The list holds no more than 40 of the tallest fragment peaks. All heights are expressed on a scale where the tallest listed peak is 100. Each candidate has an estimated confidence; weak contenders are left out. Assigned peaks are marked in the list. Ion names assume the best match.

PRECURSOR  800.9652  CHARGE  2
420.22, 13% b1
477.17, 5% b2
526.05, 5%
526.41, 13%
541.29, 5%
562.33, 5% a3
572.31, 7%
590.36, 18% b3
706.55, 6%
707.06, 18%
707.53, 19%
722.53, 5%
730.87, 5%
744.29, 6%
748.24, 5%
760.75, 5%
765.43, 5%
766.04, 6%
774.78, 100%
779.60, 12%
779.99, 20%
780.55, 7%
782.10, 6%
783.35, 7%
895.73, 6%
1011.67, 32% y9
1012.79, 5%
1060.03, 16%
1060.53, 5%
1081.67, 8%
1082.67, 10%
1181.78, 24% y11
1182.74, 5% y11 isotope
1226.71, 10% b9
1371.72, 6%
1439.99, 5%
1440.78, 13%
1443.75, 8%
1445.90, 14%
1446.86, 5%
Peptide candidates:
1. [TMTpro]-DGIPVLLVDEAR (0.90)
Precursor mass error: +0.1 ppm
Intensity explained: 23%
Order not fixed by the main ion series: P4-D9, E10-R12

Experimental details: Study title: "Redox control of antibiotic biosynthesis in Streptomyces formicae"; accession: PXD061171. The biological material was derived from Streptomyces formicae. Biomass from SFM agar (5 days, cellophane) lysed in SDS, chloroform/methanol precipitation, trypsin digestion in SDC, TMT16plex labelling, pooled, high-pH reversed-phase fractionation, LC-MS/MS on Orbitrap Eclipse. Sample details: material: whole-cell biomass; medium: SFM agar; time: 5 days growth. Proteolysis: trypsin. Measured on Orbitrap Eclipse (CID). Fragment tolerance: 0.5 m/z.